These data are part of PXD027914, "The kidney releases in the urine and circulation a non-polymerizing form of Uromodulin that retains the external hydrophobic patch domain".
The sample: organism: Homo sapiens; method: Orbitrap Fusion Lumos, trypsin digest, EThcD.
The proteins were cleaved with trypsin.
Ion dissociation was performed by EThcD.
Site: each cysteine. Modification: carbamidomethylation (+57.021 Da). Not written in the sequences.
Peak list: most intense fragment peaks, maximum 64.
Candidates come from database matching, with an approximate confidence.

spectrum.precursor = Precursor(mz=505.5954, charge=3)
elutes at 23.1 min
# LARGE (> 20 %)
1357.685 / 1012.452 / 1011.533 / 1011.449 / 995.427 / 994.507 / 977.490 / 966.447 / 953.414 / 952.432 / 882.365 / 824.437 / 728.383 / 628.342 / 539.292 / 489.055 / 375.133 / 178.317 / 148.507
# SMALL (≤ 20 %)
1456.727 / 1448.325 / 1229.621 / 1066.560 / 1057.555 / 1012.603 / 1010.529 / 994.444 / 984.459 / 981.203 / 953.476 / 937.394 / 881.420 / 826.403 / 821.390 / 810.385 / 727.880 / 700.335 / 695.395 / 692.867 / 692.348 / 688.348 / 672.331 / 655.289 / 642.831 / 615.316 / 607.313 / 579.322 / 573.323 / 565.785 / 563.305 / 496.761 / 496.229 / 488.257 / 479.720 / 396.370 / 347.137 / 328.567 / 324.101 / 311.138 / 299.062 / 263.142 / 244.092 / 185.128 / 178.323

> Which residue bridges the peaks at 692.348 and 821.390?
Gap of 129.042 observed, consistent with residue mass 129.043 for glutamate (E).

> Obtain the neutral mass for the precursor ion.
A neutral mass of 1513.764 Da follows from (m/z − 1.00728) × 3.

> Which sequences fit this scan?
DVAVHREEIYQR
Reliability: 99%

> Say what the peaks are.
579.322 [y4], 565.785 [y8++], 615.316 [y9++ +V], 563.305 [z4], 692.348 [z5 +E], 821.390 [z6 +E], 977.490 [z7 +R], 607.313 [z9++ +VH], 642.831 [z10++ +A], 539.292 [c5], 695.395 [c6 +R], 824.437 [c7 +E], 953.476 [c8 +E], 1066.560 [c9 +I], 1357.685 [c11 +YQ], 488.257 [y7-H2O++]

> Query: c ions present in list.
c5, c6, c7, c8, c9 and c11.

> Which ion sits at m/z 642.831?
m/z 642.831 is due to z10++, that is, the last 10 residues (AVHREEIYQR), charge 2+.

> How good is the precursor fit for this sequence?
m/z calculated: 505.5952. Resulting error: +0.4 ppm.

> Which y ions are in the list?
y4, y8 and y9.